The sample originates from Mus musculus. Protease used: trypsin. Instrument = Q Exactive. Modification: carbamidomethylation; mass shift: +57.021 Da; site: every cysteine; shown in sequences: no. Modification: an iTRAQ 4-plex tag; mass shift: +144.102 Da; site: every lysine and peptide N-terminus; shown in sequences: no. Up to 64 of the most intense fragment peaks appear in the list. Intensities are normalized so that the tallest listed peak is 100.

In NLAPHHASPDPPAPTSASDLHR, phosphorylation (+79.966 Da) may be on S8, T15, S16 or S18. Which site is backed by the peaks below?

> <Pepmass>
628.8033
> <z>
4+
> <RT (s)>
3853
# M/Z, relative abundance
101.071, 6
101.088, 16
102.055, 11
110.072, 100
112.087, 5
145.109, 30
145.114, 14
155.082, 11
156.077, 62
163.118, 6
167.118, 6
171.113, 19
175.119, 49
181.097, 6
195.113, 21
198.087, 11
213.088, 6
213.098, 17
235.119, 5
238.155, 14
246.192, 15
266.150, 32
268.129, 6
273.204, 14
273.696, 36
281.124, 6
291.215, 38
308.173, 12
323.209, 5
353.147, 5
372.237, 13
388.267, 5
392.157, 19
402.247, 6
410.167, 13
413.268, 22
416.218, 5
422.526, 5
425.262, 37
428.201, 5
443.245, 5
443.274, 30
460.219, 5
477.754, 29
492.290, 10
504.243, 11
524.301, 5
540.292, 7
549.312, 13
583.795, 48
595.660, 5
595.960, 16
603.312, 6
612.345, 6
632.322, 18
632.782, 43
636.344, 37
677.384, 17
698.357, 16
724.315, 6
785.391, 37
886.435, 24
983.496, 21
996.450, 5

What is seen for b10 2+ at 632.782, y8 at 886.435 and y9 at 983.496 fits S8 and does not fit T15. Placement on S8 fits b10 2+ at 632.782, y7 at 785.391 and y8 at 886.435; placement on S16 does not. Placement on S8 fits b10 2+ at 632.782, y7 at 785.391 and y8 at 886.435; placement on S18 does not. Assigned site S8: NLAPHHAS[Phospho]PDPPAPTSASDLHR.

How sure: 99%
Peak identities:
110.07 imm H
112.09 imm R-NH3
145.11 intact tag
167.12 int PP-CO
175.12 y1
195.11 int PP
213.09 int PD
235.12 int PH
266.15 int PPA
372.24 b2
425.26 y3
443.25 b7 2+
443.27 b3
477.75 b8-H3PO4 2+
540.29 y4
583.80 b10-H3PO4 2+
632.32 b11-H3PO4 2+
632.78 b10 2+
677.38 b5
698.36 y6
785.39 y7
886.44 y8
983.50 y9